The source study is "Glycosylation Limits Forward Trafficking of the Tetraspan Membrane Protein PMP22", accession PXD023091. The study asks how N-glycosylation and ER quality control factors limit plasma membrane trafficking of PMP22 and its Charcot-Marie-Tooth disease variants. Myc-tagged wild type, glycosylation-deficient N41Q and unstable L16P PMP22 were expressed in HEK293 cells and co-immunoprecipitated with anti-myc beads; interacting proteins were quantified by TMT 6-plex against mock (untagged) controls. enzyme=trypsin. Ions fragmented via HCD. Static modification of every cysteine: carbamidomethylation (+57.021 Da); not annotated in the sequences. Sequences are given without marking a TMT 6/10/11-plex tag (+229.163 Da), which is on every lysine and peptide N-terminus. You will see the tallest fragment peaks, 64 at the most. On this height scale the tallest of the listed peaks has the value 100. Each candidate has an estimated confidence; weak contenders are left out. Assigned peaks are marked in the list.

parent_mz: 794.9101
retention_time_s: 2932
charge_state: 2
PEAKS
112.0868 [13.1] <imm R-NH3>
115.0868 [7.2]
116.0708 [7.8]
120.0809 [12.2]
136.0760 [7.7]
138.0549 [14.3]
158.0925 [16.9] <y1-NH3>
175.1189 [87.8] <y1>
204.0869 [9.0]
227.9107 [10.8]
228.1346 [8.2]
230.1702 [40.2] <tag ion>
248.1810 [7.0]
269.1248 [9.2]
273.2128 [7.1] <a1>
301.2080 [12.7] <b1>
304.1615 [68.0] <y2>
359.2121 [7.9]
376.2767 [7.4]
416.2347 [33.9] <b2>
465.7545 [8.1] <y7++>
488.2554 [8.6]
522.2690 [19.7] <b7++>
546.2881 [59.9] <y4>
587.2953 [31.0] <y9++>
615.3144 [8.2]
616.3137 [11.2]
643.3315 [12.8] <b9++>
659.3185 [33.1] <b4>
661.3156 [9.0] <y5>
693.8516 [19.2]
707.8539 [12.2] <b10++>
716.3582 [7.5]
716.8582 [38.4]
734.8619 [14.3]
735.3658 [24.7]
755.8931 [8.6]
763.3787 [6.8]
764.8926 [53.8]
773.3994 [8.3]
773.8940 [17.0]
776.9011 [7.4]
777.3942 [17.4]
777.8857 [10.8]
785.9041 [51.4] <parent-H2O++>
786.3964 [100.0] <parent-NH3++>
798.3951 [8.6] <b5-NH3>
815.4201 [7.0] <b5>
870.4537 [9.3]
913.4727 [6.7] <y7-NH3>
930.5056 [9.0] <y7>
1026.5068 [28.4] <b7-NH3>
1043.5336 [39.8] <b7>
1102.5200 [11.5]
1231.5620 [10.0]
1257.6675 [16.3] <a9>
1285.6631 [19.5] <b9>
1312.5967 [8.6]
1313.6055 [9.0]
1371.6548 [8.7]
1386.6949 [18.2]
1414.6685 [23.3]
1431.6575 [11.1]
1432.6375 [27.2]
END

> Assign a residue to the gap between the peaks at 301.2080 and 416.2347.
Peak-to-peak difference 115.0267; matches aspartate (D), residue mass 115.0269.

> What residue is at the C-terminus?
R (arginine).

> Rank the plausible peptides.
{"ADQDRLDLEER": "99%"}

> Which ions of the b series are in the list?
b1, b2, b4, b5, b7, b9 and b10.

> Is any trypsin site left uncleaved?
1, located after R5.

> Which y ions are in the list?
y1, y2, y4, y5, y7 and y9.